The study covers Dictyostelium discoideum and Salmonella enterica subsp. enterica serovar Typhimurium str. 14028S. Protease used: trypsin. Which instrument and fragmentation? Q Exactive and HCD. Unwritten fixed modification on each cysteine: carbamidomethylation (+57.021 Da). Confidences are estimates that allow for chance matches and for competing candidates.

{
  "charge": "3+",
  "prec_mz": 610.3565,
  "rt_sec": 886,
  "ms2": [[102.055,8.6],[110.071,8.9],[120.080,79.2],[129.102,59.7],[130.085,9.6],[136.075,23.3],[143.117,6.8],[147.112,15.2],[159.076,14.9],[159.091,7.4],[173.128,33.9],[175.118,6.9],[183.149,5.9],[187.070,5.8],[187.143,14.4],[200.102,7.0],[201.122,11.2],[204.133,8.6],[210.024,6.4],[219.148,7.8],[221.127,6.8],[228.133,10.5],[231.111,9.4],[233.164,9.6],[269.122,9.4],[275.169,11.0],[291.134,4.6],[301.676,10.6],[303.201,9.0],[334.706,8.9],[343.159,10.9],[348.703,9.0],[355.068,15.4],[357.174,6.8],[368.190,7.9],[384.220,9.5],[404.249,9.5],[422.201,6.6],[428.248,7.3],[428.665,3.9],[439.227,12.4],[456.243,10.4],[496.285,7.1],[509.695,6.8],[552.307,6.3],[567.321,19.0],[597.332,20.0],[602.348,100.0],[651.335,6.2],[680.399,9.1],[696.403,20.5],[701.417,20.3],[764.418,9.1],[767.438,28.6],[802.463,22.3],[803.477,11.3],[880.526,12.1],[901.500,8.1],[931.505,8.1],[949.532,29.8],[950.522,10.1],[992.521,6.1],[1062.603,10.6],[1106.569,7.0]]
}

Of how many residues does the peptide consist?
18 residues long.

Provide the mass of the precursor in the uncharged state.
1828.048 Da, which is the difference m/z − 1.00728 multiplied by 3.

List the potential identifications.
SLKPGNVAIFTVPTTGVK
P(correct): 0.99

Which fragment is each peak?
{"Imm-F": 120.080, "y(1)-H2O": 129.102, "y(1)-NH3": 130.085, "y(1)": 147.112, "internal-TG": 159.076, "a(2)": 173.128, "b(2)": 201.122, "internal-PGN": 269.122, "y(6)++": 301.676, "y(3)": 303.201, "b(7)++": 348.703, "internal-PTTG": 357.174, "internal-PGNV": 368.190, "b(8)++": 384.220, "y(4)": 404.249, "internal-PGNVA": 439.227, "internal-PTTGV": 456.243, "internal-PGNVAI": 552.307, "b(6)": 597.332, "y(6)": 602.348, "b(7)": 696.403, "y(7)": 701.417, "b(8)": 767.438, "y(8)": 802.463, "b(9)": 880.526, "y(9)": 949.532, "y(10)": 1062.603}

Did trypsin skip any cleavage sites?
No missed cleavages.

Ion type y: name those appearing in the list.
y1, y3, y4, y6, y7, y8, y9 and y10.